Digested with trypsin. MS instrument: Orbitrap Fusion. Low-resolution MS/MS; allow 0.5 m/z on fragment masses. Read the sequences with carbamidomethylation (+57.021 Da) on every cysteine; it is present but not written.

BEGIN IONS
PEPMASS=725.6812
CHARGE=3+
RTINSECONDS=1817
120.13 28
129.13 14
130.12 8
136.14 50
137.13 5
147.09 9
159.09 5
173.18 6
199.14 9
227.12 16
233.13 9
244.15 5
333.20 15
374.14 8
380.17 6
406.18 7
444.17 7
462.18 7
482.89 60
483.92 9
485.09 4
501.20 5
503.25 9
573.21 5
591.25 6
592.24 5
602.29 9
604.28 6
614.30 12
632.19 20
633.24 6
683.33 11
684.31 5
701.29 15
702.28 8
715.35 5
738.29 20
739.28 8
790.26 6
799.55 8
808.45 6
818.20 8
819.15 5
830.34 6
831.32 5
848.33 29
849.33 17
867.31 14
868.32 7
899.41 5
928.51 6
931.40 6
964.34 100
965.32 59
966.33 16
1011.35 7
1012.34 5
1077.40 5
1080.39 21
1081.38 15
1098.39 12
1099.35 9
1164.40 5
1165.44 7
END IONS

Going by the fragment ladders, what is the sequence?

For the precursor at m/z 725.6812 in charge state 3+, the neutral mass is 2174.022 Da.

In the y series, reading runs from the C-terminus and begins at water plus a proton (19.018):
y1 147.09: +128.07 = K/Q
y2 333.20: +186.11 = W
y3 462.18: +128.98 = E
y4 591.25: +129.07 = E
y5 738.29: +147.04 = F
y6 867.31: +129.02 = E
y7 964.34: +97.03 = P
y8 1077.40: +113.06 = L/I
y9 1164.40: +87.00 = S
The last y ion falls 1010.63 short of MH+, which corresponds to an unread stretch

b ladder from the N-terminus, baseline proton = 1.007:
b? 501.20: +500.19 = an unread stretch
b? 614.30: +113.10 = L/I
b? 701.29: +86.99 = S
b? 848.33: +147.04 = F
b? 1011.35: +163.02 = Y
b? 1098.39: +87.04 = S

Sequence with mass gaps: <gap 500.19>LSFYSLPEFEEW(K/Q). Leu and Ile weigh the same, so both are written L.

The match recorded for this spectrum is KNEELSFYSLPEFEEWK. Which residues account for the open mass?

- KNEE: calculated 500.223, observed 500.19
Total: 2174.021 Da calculated, 2174.022 Da from the precursor.

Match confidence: firm
What each peak is:
- y(1), 147.09
- y(2), 333.20
- y(3), 462.18
- y(4), 591.25
- y(5), 738.29
- y(6), 867.31
- y(7), 964.34
- y(7)^2, 482.89
- y(8), 1077.40
- y(9), 1164.40
- b(4), 501.20
- b(5), 614.30
- b(6), 701.29
- b(7), 848.33
- b(8), 1011.35
- b(9), 1098.39
- y(1)-H2O, 129.13
- y(3)-H2O, 444.17
- y(4)-H2O, 573.21
- b(6)-H2O, 683.33
- b(7)-H2O, 830.34
- b(9)-H2O, 1080.39
- immonium F, 120.13
- immonium Y, 136.14
- immonium W, 159.09
- b(6) iso1, 702.28
- y(5) iso1, 739.28
- y(6) iso1, 868.32
- y(7) iso1, 965.32
- b(8) iso1, 1012.34
- b(9)-H2O iso1, 1081.38
- b(9) iso1, 1099.35